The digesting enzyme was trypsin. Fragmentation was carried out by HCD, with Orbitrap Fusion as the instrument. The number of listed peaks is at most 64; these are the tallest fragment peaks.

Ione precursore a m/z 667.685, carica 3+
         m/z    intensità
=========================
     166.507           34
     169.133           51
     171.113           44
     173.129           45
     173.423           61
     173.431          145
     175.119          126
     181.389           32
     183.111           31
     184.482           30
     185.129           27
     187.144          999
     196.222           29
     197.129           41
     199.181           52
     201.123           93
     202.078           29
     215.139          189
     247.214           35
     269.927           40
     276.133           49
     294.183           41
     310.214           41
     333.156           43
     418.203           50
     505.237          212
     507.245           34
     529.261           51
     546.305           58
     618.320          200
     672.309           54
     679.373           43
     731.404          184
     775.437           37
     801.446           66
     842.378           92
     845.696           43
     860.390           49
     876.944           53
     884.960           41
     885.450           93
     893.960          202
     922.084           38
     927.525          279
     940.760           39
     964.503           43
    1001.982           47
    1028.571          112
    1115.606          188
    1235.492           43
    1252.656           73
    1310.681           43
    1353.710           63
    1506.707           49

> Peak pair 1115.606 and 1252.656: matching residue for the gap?
The two peaks differ by 137.050; this matches histidine (H), residue mass 137.059.

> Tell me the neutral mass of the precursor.
Computed: 2000.033 Da. Method: (m/z − 1.00728) × 3.

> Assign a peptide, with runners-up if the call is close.
TITGFQTHSTPVLLSAGDR
How sure: 99%
Other contenders: nothing close

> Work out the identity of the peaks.
175.119 is y1 | 418.203 is y4 | 505.237 is y5 | 618.320 is y6 | 731.404 is y7 | 927.525 is y9 | 1028.571 is y10 | 1115.606 is y11 | 1252.656 is y12 | 1353.710 is y13 | 893.960 is y17^2 | 215.139 is b2 | 884.960 is y17-H2O^2 | 885.450 is y17-NH3^2 | 197.129 is b2-H2O | 187.144 is a2 | 173.129 is LS-CO internal | 183.111 is LS-H2O internal | 201.123 is LS internal | 276.133 is FQ internal | 310.214 is PVL internal | 333.156 is GFQ internal

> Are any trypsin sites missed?
There are none.

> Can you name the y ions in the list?
y1, y4, y5, y6, y7, y9, y10, y11, y12, y13 and y17.